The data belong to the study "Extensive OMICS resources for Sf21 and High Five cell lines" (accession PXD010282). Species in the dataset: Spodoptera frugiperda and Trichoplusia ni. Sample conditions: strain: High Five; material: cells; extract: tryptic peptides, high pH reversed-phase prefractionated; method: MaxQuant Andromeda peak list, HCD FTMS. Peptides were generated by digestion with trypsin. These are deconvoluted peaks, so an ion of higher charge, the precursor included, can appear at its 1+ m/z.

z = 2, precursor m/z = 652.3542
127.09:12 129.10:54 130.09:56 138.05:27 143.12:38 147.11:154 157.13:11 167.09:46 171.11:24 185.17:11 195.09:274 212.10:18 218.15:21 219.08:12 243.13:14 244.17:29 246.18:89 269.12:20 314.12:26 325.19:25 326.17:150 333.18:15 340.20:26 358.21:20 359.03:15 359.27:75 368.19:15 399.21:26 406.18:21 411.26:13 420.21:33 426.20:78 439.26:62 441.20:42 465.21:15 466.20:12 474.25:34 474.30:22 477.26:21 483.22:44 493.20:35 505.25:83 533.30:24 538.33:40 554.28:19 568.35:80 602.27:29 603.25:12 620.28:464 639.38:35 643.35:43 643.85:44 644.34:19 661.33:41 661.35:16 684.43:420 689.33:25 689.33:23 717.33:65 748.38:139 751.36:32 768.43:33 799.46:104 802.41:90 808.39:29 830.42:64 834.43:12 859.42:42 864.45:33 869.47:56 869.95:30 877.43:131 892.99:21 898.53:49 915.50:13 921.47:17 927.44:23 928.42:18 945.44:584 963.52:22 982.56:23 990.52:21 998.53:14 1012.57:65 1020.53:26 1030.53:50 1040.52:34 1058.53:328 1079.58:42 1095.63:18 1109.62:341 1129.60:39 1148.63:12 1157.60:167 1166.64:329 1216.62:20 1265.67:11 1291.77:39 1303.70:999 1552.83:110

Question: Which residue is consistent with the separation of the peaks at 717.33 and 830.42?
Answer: Delta = 113.09; match: leucine or isoleucine (L/I) (residue mass 113.08).

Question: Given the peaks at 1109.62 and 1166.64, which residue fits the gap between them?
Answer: Peak-to-peak difference 57.02; matches glycine (G), residue mass 57.02.

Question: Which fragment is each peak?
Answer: 147.11 y1 | 246.18 y2 | 359.27 y3 | 684.43 y6 | 799.46 y7 | 898.53 y8 | 1012.57 y9 | 1109.62 y10 | 1166.64 y11 | 195.09 b2 | 406.18 b4 | 505.25 b5 | 620.28 b6 | 717.33 b7 | 830.42 b8 | 945.44 b9 | 1058.53 b10 | 1157.60 b11 | 129.10 y1-H2O | 130.09 y1-NH3 | 1148.63 y11-H2O | 602.27 b6-H2O | 603.25 b6-NH3 | 927.44 b9-H2O | 928.42 b9-NH3 | 1040.52 b10-H2O | 167.09 a2 | 477.26 a5 | 1030.53 a10 | 1129.60 a11 | 643.35 p-H2O^2+ | 643.85 p-NH3^2+ | 1303.70 p | 212.10 internal PN | 269.12 internal GPN | 326.17 internal DPL | 368.19 internal GPNV | 426.20 internal PNVD | 439.26 internal PLDL | 441.20 internal DPLD | 538.33 internal PLDLV

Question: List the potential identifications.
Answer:
- HGPNVDPLDLVK (99%)

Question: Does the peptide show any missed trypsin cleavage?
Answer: None were missed.

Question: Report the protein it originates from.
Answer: Glutathione peroxidase (SFRICE_008871, A0A2H1X308, Spodoptera frugiperda), residues 206 to 217 (other genes whose proteins hold it: 2).

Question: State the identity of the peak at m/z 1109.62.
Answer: What appears at m/z 1109.62 is y10, namely the last 10 residues (PNVDPLDLVK), charge 1+.

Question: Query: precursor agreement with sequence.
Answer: Calculated m/z 652.3539 implies an error of +0.5 ppm.